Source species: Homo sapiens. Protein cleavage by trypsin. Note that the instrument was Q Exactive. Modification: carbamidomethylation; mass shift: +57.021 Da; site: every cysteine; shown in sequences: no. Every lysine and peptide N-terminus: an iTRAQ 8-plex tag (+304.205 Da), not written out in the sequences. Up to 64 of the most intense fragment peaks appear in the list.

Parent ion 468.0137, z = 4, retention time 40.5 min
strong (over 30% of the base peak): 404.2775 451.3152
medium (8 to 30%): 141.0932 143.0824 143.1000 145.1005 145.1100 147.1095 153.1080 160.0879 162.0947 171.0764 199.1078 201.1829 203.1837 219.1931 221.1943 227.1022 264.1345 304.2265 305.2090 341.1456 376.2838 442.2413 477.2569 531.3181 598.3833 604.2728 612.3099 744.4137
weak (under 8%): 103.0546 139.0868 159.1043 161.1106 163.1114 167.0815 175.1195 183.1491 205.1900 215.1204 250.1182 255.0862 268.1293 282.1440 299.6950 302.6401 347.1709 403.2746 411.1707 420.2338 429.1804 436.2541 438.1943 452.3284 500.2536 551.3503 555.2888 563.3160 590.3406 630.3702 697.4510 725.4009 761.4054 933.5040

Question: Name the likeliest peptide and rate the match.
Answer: {"VPENPPSM(ox)VFK": 0.99}

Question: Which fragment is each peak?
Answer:
b1+ 404.2775
y1+ 451.3152
y2+ 598.3833
intact tag 305.2090
int PEN 341.1456
a1+ 376.2838
b4+ 744.4137
int PPS-H2O 264.1345
y7-CH4SO++ 531.3181
int PPSM(ox) 429.1804
int PENP 438.1943
y3+ 697.4510
b3+ 630.3702
y7++ 563.3160
int PPS 282.1440
y2++ 299.6950

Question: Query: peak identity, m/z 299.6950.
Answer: The peak at m/z 299.6950 comes from y2++, that is, the last 2 residues (FK), charge 2+.

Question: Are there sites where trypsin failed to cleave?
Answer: Missed cleavages: none.